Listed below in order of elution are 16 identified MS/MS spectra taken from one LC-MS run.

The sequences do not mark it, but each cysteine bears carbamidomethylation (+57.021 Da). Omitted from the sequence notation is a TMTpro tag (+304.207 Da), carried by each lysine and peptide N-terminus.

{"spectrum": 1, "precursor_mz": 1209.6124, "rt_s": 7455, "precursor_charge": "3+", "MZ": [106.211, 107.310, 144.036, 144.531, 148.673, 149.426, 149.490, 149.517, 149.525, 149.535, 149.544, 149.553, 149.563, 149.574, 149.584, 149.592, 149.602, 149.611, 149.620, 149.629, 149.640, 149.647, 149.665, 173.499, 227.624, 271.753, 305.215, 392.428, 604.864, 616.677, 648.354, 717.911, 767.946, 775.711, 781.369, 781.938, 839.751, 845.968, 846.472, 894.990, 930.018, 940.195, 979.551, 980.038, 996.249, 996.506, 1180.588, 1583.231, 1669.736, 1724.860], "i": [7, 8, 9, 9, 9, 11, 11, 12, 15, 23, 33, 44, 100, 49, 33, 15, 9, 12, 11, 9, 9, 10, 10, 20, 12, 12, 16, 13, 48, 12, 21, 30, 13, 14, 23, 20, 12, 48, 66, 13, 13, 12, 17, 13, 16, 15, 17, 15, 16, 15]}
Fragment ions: 846.472: b9^2 M+1 | 604.864: b5^2 | 845.968: b9^2 | 717.911: b7^2 | 781.369: y7 | 648.354: b3 | 781.938: b8^2 | 1180.588: y11 | 979.551: b12^2 | 305.215: tag ion | 1669.736: y15 | 930.018: b11^2
Candidate: VEDKQPEQQPAVCEAEGQLTSTSETTR
P(correct): 0.90
Calculated mass: 3625.8027 Da
Precursor mass error: +3.5 ppm
Intensity explained: 33%
Precursor neutral mass: 3625.815 Da
Stretches of unproven order: V1-D3, K4-Q5, P6-E7, P10-A11, C13-E16, G17-T20, S21-R27

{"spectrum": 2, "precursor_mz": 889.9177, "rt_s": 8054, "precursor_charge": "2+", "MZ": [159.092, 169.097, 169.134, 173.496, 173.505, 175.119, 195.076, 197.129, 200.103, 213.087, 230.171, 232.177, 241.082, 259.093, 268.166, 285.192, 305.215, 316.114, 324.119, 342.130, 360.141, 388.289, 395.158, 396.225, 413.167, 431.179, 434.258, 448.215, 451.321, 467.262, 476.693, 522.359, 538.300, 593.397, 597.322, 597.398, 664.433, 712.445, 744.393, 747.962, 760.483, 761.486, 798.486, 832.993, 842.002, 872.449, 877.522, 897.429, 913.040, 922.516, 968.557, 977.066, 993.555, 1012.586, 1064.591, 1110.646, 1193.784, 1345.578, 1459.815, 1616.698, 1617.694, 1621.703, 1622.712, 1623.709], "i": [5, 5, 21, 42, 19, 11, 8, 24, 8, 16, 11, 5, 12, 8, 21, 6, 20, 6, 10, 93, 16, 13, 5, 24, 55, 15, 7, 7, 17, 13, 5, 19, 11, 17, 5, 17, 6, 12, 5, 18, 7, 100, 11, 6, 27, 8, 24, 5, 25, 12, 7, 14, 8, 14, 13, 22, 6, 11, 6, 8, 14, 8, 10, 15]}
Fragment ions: 305.215: tag ion | 1345.578: y11 | 175.119: y1 | 872.449: b4 | 434.258: b1 | 448.215: y4 | 597.322: b2 | 159.092: Imm-W | 744.393: b3
Candidate: EYFQSWGESGER
P(correct): 0.90
Calculated mass: 1777.8232 Da
Precursor mass error: -1.3 ppm
Intensity explained: 8%
Precursor neutral mass: 1777.821 Da
Stretches of unproven order: S5-E8, S9-E11

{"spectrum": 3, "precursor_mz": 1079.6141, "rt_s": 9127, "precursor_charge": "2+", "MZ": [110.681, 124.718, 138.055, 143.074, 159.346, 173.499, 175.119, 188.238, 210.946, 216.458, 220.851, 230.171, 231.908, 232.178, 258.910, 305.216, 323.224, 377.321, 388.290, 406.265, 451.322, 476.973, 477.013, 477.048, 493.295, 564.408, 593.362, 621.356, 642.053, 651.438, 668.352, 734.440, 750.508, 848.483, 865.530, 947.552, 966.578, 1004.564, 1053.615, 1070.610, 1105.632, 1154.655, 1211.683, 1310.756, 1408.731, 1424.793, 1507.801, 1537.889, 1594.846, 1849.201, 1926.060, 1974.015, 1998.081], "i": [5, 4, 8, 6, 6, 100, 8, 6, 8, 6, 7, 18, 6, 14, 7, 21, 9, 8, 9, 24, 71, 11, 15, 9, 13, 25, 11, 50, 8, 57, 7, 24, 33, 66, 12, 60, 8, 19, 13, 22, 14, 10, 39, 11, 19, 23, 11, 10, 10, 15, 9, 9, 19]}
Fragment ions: 451.322: y1 | 848.483: b5 | 947.552: b6 | 651.438: y3 | 621.356: b3 | 1211.683: y9 | 750.508: y4 | 564.408: y2 | 734.440: b4 | 406.265: b1 | 1424.793: y11 | 1070.610: precursor-H2O^2 | 305.216: tag ion | 1408.731: b11 | 1004.564: b7 | 1105.632: b8 | 493.295: b2 | 1053.615: y7 | 865.530: y5 | 1310.756: y10 | 593.362: a3 | 1507.801: b12 | 1594.846: b13 | 1537.889: y12 | 1154.655: y8 | 966.578: y6
Candidate: TSQLNVGTSTDVSLK
P(correct): 0.99
Calculated mass: 2157.2138 Da
Precursor mass error: -0.1 ppm
Intensity explained: 67%
Precursor neutral mass: 2157.214 Da
Stretches of unproven order: none

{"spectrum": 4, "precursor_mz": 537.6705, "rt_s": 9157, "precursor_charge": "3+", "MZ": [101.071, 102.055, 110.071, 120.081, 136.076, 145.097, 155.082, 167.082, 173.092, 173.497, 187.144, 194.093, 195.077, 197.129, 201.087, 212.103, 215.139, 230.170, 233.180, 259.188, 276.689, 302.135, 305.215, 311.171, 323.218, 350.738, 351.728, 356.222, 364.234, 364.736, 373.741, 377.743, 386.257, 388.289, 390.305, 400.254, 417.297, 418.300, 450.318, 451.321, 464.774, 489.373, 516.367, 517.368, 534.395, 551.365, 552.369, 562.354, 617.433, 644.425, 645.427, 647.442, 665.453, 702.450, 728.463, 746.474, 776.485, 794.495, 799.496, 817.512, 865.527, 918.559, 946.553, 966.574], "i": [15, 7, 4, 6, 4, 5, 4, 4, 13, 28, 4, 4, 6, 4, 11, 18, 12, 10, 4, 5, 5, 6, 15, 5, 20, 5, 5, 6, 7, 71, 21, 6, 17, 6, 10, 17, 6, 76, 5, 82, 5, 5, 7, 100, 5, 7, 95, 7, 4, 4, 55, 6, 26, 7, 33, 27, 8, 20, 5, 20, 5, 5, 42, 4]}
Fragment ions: 517.368: b2 | 552.369: y2 | 451.321: y1 | 418.300: b1 | 645.427: b3 | 946.553: b6 | 728.463: b4-H2O | 746.474: b4 | 665.453: y3 | 794.495: y4 | 817.512: b5 | 305.215: tag ion | 101.071: Imm-Q | 173.092: int TA | 215.139: int LT | 201.087: int AE | 390.305: a1 | 776.485: y4-H2O | 102.055: Imm-E | 647.442: y3-H2O | 302.135: int TAE | 276.689: y2^2 | 799.496: b5-H2O | 865.527: y5 | 145.097: int TA-CO | 918.559: a6 | 489.373: a2 | 617.433: a3 | 155.082: int TA-H2O | 197.129: int LT-H2O | 187.144: int LT-CO | 966.574: y6
Candidate: LVQTAELTK
P(correct): 0.99
Calculated mass: 1609.9900 Da
Precursor mass error: -0.2 ppm
Intensity explained: 69%
Precursor neutral mass: 1609.990 Da
Stretches of unproven order: none

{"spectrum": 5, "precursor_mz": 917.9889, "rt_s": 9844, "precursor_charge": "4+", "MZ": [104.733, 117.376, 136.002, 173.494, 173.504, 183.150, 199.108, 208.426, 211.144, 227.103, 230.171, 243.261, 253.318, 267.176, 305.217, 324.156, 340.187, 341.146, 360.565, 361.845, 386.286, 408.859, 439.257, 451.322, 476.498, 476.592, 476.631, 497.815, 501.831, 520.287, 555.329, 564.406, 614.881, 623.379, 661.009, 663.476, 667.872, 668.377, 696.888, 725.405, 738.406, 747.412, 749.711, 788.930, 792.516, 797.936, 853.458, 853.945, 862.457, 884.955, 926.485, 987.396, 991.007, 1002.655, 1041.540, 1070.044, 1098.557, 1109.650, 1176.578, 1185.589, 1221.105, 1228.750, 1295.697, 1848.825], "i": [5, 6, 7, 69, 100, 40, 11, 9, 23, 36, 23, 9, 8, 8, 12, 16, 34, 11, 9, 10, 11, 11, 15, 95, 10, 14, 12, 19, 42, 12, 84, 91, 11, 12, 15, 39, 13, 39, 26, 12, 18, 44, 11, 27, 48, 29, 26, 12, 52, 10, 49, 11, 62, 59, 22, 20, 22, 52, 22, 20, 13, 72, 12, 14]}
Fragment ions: 451.322: y1 | 564.406: y2 | 555.329: b5^2 | 1228.750: y8 | 991.007: b13^2 | 1002.655: y6 | 1109.650: b5 | 862.457: b11^2 | 926.485: b12^2 | 792.516: y4 | 747.412: b9^2 | 501.831: y6^2 | 183.150: int PL-CO | 663.476: y3 | 668.377: b7^2 | 227.103: int PE | 340.187: int EPL | 797.936: b10^2 | 788.930: b10-H2O^2 | 696.888: b8^2 | 853.458: b11-H2O^2 | 211.144: int PL | 1098.557: b16^2 | 1176.578: b18-H2O^2 | 1041.540: b14^2 | 1070.044: b15^2 | 1185.589: b18^2 | 497.815: b4^2 | 738.406: b9-H2O^2 | 324.156: int PEP | 439.257: int PLEV | 1221.105: b19^2 | 305.217: tag ion | 853.945: b11-NH3^2 | 199.108: int PE-CO | 614.881: y8^2
Candidate: GKAEDPEGTTEQETGGSSAPEPLEVIK
P(correct): 0.98
Calculated mass: 3667.9250 Da
Precursor mass error: +0.4 ppm
Intensity explained: 74%
Precursor neutral mass: 3667.926 Da
Stretches of unproven order: G1-E4, P6-E7, P20-E21, P22-L23

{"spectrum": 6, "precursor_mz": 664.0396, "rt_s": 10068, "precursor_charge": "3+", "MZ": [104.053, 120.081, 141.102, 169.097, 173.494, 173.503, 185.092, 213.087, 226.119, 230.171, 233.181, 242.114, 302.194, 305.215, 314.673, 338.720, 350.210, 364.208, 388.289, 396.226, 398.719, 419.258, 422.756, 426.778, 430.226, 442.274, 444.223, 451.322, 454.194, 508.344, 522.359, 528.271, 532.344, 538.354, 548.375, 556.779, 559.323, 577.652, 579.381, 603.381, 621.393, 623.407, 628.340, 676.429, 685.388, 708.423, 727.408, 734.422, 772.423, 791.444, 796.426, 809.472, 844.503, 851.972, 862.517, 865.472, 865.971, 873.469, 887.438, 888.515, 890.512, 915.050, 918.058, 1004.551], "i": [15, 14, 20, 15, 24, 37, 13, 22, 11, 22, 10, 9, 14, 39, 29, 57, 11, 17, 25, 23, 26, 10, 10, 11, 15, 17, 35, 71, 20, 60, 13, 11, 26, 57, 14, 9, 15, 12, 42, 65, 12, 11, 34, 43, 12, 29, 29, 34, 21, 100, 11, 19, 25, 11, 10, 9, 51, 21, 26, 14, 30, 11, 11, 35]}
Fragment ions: 791.444: b5 | 451.322: y1 | 603.381: b3 | 538.354: y2 | 305.215: tag ion | 1004.551: b7 | 734.422: b4 | 890.512: b6 | 708.423: y4-CH4SO | 532.344: b2 | 873.469: y5 | 772.423: y4 | 809.472: y5-CH4SO | 104.053: Imm-M | 621.393: y3-CH4SO | 685.388: y3 | 862.517: a6 | 419.258: b1
Candidate: NLAMGVNLTSM[+15.9949]SK
P(correct): 0.99
Calculated mass: 1989.0884 Da
Precursor mass error: +4.3 ppm
Intensity explained: 38%
Precursor neutral mass: 1989.097 Da
Stretches of unproven order: none

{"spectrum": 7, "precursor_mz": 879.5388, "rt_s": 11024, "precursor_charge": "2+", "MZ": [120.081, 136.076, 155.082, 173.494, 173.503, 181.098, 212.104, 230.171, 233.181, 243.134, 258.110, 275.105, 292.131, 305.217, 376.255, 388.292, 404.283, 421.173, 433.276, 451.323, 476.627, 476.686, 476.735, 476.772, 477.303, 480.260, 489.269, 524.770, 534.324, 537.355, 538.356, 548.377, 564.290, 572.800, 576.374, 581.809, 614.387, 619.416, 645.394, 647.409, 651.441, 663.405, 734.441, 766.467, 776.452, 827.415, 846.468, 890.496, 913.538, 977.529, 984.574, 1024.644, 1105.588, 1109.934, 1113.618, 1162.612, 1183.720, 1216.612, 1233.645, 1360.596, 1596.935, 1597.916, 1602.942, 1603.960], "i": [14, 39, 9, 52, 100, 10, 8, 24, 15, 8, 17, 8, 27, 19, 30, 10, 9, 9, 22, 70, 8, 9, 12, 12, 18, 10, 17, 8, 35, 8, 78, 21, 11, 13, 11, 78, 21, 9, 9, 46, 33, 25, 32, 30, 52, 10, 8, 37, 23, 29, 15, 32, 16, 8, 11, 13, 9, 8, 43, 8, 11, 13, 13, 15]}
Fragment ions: 451.323: y1 | 136.076: Imm-Y | 734.441: b5 | 1024.644: y6 | 376.255: b1 | 663.405: b4 | 614.387: y2 | 548.377: a3 | 305.217: tag ion | 477.303: b2 | 576.374: b3 | 645.394: b4-H2O
Candidate: ATVSAPSLLYK
P(correct): 0.99
Calculated mass: 1757.0584 Da
Precursor mass error: +2.6 ppm
Intensity explained: 23%
Precursor neutral mass: 1757.063 Da
Stretches of unproven order: P6-L9
Further peaks fit a co-eluting peptide: QTIENSQGAYQEAFDISK (3+, m/z 879.79): 534.324: b2 | 538.356: y2 | 647.409: b3 | 651.441: y3 | 766.467: y4 | 776.452: b4 | 890.496: b5 | 913.538: y5 | 977.529: b6 | 984.574: y6 | 1105.588: b7 | 1113.618: y7 | 1162.612: b8 | 1233.645: b9

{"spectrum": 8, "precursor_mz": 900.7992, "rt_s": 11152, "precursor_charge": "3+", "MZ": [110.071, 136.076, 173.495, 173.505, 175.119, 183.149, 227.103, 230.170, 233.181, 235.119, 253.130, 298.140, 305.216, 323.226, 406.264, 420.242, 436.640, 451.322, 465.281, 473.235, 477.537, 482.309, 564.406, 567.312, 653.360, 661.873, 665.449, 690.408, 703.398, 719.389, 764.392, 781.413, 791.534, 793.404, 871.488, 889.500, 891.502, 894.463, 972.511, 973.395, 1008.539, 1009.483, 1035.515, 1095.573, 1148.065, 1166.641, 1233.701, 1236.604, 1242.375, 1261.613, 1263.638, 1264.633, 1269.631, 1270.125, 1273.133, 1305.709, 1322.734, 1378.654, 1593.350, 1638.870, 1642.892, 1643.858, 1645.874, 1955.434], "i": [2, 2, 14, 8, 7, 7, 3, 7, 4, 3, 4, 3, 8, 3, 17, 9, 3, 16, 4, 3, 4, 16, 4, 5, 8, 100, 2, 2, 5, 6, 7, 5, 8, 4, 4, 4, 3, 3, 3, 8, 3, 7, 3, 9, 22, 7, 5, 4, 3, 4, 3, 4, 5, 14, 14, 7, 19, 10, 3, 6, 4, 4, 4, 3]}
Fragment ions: 661.873: y11^2 | 1148.065: y20^2 | 1322.734: y11 | 406.264: b1 | 482.309: y4 | 1378.654: b10 | 1095.573: y9-NH3 | 653.360: y11-NH3^2 | 305.216: tag ion | 175.119: y1 | 1305.709: y11-NH3 | 719.389: y12^2 | 703.398: b4 | 781.413: y6-NH3 | 889.500: b6 | 465.281: y4-NH3 | 871.488: b6-H2O | 1264.633: b9 M+1 | 1263.638: b9 | 298.140: int PEA | 1008.539: y8-NH3 | 227.103: int PE
Candidate: TPEASVMNEDPISNLCRPPLR
P(correct): 0.90
Calculated mass: 2699.3696 Da
Precursor mass error: +2.3 ppm
Intensity explained: 54%
Precursor neutral mass: 2699.376 Da
Stretches of unproven order: P2-A4, S5-V6, M7-E9, P11-R17, P18-L20

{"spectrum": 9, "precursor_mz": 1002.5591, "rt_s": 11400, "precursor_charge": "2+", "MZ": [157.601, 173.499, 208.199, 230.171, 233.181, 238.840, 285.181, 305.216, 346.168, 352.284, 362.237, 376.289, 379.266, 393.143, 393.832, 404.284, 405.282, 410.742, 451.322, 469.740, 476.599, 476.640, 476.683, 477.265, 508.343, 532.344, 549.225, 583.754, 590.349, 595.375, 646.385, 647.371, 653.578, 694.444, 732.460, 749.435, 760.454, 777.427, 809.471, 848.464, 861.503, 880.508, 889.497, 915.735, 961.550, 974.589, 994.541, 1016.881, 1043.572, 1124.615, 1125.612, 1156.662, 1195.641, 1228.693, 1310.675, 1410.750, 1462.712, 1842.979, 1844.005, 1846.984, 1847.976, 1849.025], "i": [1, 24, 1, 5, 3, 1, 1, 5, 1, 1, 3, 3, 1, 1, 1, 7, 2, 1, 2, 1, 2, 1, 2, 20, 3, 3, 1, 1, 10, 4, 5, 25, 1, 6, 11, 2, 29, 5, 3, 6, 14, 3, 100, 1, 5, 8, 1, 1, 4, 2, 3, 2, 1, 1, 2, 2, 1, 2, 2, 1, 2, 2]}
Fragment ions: 404.284: b1 | 848.464: b5 | 694.444: y4 | 961.550: b6 | 305.216: tag ion | 646.385: b3 | 777.427: b4 | 595.375: y3 | 1043.572: y7 | 532.344: b2 | 376.289: a1 | 508.343: y2 | 809.471: y5 | 1125.612: b7 M+1 | 880.508: y6 | 1124.615: b7 | 451.322: y1 | 1310.675: b9 | 1156.662: y8 | 749.435: a4 | 1195.641: b8
Candidate: VQNMALYADVSGK
P(correct): 0.99
Calculated mass: 2003.1007 Da
Precursor mass error: +1.5 ppm
Intensity explained: 21%
Precursor neutral mass: 2003.104 Da
Stretches of unproven order: none

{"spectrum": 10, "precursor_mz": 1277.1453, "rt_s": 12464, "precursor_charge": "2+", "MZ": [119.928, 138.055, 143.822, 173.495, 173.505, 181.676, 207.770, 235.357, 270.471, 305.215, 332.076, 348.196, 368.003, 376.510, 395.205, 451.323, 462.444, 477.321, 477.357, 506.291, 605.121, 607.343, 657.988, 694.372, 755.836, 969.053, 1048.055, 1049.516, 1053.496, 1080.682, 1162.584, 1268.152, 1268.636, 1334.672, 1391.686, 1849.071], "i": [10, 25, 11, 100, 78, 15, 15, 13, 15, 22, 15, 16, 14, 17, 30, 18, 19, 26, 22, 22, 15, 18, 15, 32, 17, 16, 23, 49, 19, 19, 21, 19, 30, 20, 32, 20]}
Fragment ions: 1049.516: b7 | 1391.686: y13 | 694.372: b4 | 395.205: y3 | 1268.636: precursor-NH3^2 | 506.291: b2 | 305.215: tag ion | 1162.584: b8 | 1334.672: y12 | 1268.152: precursor-H2O^2 | 1053.496: y9 | 607.343: b3
Candidate: SNTSPEELGPLANQLTSDYGR
P(correct): 0.90
Calculated mass: 2552.2679 Da
Precursor mass error: +3.2 ppm
Intensity explained: 36%
Precursor neutral mass: 2552.276 Da
Stretches of unproven order: S1-N2, P5-E7, P10-A12, N13-D18, Y19-R21

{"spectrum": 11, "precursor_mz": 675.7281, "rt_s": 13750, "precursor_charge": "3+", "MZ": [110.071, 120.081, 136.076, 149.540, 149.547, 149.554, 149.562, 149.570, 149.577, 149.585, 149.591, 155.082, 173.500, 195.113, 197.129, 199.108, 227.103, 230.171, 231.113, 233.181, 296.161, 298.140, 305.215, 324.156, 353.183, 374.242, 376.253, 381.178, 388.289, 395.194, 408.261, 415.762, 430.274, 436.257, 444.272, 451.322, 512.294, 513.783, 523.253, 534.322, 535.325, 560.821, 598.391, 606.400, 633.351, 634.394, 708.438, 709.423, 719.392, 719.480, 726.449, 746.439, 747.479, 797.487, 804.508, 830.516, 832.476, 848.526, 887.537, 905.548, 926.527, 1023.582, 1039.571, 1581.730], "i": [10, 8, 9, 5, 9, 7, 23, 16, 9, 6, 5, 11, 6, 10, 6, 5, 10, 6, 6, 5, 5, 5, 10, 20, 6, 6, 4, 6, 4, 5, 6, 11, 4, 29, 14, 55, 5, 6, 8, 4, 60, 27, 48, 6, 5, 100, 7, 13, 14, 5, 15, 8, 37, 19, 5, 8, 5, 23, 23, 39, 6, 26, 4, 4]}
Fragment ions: 634.394: b3 | 535.325: b2 | 451.322: y1 | 598.391: y2 | 905.548: b6 | 747.479: b4 | 436.257: b1 | 560.821: y7^2 | 1023.582: y6 | 887.537: b6-H2O | 848.526: b5 | 324.156: int PPE | 797.487: y4 | 726.449: y3 | 709.423: y3-NH3 | 155.082: int GP | 305.215: tag ion | 195.113: int PP | 227.103: int PE | 830.516: b5-H2O | 120.081: Imm-F | 523.253: int PPEAQ | 708.438: y3-H2O | 926.527: y5 | 606.400: a3 | 353.183: int TGPP | 381.178: int GPPE | 408.261: a1 | 199.108: int PE-CO | 395.194: int PPEA | 719.480: a4 | 298.140: int PEA | 512.294: y6^2
Candidate: MVVITGPPEAQFK
P(correct): 0.99
Calculated mass: 2024.1626 Da
Precursor mass error: -0.0 ppm
Intensity explained: 74%
Precursor neutral mass: 2024.162 Da
Stretches of unproven order: none

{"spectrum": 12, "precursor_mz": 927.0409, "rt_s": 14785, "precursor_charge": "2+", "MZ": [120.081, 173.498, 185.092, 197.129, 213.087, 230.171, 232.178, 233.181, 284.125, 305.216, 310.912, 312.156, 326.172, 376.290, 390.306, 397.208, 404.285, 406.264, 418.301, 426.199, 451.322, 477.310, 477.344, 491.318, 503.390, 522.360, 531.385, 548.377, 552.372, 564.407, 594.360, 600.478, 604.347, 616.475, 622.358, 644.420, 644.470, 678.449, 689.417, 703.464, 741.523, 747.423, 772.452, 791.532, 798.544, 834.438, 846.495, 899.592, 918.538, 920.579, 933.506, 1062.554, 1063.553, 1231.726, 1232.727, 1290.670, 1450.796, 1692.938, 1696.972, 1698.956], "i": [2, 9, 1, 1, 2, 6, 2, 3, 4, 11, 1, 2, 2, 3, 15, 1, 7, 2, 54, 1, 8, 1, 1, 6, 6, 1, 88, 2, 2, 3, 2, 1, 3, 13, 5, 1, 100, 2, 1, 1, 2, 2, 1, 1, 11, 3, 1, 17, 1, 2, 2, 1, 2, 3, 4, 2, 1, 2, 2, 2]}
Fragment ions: 305.216: tag ion | 451.322: y1 | 404.285: b1 | 491.318: b2 | 622.358: b3 | 564.407: y2 | 376.290: a1 | 1231.726: y8 | 604.347: b3-H2O | 834.438: b5 | 678.449: y3 | 594.360: a3 | 933.506: b6 | 920.579: y5 | 1062.554: b7 | 791.532: y4 | 918.538: precursor-NH3^2
Candidate: VSMPDVELNLK
P(correct): 0.90
Calculated mass: 1852.0625 Da
Precursor mass error: +2.6 ppm
Intensity explained: 14%
Precursor neutral mass: 1852.067 Da
Stretches of unproven order: P4-D5

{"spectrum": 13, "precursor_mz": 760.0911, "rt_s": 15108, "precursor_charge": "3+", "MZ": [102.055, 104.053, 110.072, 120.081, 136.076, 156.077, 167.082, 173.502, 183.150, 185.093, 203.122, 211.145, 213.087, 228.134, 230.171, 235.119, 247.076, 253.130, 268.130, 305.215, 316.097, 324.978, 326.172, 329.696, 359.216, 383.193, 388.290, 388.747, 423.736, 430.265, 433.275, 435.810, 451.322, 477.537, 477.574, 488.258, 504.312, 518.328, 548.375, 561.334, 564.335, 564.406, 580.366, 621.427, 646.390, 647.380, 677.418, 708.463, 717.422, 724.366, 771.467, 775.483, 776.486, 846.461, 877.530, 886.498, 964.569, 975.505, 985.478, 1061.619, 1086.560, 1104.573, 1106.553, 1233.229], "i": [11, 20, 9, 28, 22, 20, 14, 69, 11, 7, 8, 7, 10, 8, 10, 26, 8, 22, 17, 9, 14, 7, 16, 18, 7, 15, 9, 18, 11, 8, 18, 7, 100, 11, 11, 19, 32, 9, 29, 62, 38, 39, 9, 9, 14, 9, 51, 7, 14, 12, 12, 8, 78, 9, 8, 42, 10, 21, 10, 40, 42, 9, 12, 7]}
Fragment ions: 451.322: y1 | 776.486: y4 | 561.334: b4 | 886.498: b7 | 1086.560: b9-H2O | 1061.619: y7 | 564.406: y2 | 504.312: b3 | 104.053: Imm-M | 388.747: y4^2 | 433.275: b2 | 326.172: int PLD | 383.193: int GPLD | 167.082: int PS-H2O | 771.467: b6 | 183.150: int PL-CO | 213.087: int PD | 964.569: y6 | 1104.573: b9 | 305.215: tag ion | 430.265: y5-H2O^2 | 247.076: int DM | 877.530: y5 | 211.145: int PL | 185.093: int PS
Candidate: GAAGPLDMSLPSTPDIK
P(correct): 0.99
Calculated mass: 2277.2536 Da
Precursor mass error: -0.9 ppm
Intensity explained: 50%
Precursor neutral mass: 2277.251 Da
Stretches of unproven order: G1-A2, P5-L6, M8-S9, P14-D15

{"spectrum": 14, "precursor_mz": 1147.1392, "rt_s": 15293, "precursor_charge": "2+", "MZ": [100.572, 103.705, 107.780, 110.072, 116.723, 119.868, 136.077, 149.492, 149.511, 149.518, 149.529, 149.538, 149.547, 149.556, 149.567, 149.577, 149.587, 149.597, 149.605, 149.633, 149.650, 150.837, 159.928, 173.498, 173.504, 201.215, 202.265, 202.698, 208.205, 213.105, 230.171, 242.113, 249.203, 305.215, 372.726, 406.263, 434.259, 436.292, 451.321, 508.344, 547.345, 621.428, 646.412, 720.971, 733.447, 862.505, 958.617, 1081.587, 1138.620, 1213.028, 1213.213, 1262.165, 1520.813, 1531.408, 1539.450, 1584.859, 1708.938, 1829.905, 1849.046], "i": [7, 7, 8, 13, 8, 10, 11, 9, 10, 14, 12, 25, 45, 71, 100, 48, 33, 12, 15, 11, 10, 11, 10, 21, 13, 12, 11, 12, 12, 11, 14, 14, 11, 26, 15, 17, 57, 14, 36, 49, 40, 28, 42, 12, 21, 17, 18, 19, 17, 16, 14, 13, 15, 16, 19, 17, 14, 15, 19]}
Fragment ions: 434.259: b1 | 508.344: y2 | 646.412: b3 | 547.345: b2 | 451.321: y1 | 621.428: y3 | 305.215: tag ion | 733.447: b4 | 1081.587: b8 | 406.263: a1 | 1138.620: precursor-NH3^2 | 862.505: b5-H2O | 136.077: Imm-Y
Candidate: EIVSFGSGYGGNSLLGK
P(correct): 0.99
Calculated mass: 2292.2611 Da
Precursor mass error: +1.2 ppm
Intensity explained: 31%
Precursor neutral mass: 2292.264 Da
Stretches of unproven order: F5-G8, Y9-L14

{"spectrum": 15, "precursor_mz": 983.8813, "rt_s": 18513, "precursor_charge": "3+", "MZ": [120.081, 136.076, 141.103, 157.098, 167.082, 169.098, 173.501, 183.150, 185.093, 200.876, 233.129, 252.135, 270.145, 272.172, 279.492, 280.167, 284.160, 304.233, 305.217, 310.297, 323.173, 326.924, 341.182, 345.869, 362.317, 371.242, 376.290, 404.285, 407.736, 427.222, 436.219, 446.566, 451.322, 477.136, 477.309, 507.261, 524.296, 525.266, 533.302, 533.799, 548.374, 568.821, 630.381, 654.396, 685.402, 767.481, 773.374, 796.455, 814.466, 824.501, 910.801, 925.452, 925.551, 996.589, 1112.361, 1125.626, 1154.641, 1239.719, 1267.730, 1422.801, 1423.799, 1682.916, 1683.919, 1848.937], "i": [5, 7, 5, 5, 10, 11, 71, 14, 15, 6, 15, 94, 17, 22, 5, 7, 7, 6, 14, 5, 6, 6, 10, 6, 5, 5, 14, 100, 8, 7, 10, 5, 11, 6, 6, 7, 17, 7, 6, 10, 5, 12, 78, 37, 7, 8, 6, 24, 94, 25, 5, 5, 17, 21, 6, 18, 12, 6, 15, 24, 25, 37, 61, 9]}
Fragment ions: 404.285: b1 | 252.135: int PAT-H2O | 814.466: b5 | 630.381: b3 | 1683.919: y16 M+1 | 1682.916: y16 | 654.396: y6 | 1423.799: y14 M+1 | 824.501: y8 | 1422.801: y14 | 796.455: b5-H2O | 272.172: y2 | 996.589: y10 | 1125.626: y11 | 925.551: y9 | 270.145: int PAT | 185.093: int PS | 1267.730: b10 | 376.290: a1 | 305.217: tag ion | 1154.641: b9 | 169.098: int PA | 341.182: int PATA | 167.082: int PS-H2O | 767.481: y7 | 525.266: int PSPATA | 427.222: int PSLE | 284.160: int PSV | 136.076: Imm-Y | 157.098: int PS-CO | 141.103: int PA-CO | 371.242: y3
Candidate: VPEPSPATALPYPSLEATGLPSVVPR
P(correct): 0.99
Calculated mass: 2948.6184 Da
Precursor mass error: +1.3 ppm
Intensity explained: 74%
Precursor neutral mass: 2948.622 Da
Stretches of unproven order: P2-E3, P4-S5, P6-A9, P11-Y12, P13-L15, P21-V23, P25-R26

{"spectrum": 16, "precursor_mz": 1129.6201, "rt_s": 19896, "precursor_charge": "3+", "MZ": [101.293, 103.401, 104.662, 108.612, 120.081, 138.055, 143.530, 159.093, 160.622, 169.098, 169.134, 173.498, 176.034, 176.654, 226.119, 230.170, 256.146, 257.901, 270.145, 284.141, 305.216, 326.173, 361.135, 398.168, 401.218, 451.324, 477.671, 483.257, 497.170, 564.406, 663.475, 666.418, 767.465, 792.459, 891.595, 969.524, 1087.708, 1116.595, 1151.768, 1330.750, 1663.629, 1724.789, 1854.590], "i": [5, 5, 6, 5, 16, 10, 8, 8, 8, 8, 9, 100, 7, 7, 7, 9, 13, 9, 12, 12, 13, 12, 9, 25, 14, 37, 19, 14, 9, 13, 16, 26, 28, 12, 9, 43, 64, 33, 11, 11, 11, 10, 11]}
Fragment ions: 1087.708: y7 | 969.524: b6 | 451.324: y1 | 1116.595: b7 | 767.465: b4 | 666.418: b3 | 398.168: int PGNE | 663.475: y3 | 120.081: Imm-F | 564.406: y2 | 305.216: tag ion | 270.145: int PAT | 326.173: int PVE | 891.595: y5 | 497.170: int SDFM[+15.9949]
Candidate: TFITSDFM[+15.9949]TGVPATPGNEIPVEVVLK
P(correct): 0.90
Calculated mass: 3385.8340 Da
Precursor mass error: +1.3 ppm
Intensity explained: 50%
Precursor neutral mass: 3385.838 Da
Stretches of unproven order: T1-I3, S5-D6, M8-I19, P20-V21, E22-V23

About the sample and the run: This sample is of Mus musculus origin. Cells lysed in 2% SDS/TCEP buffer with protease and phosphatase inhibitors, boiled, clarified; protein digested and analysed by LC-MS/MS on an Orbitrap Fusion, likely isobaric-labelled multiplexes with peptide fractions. Cleaved with trypsin. Acquisition details: instrument Orbitrap Fusion, fragmentation HCD.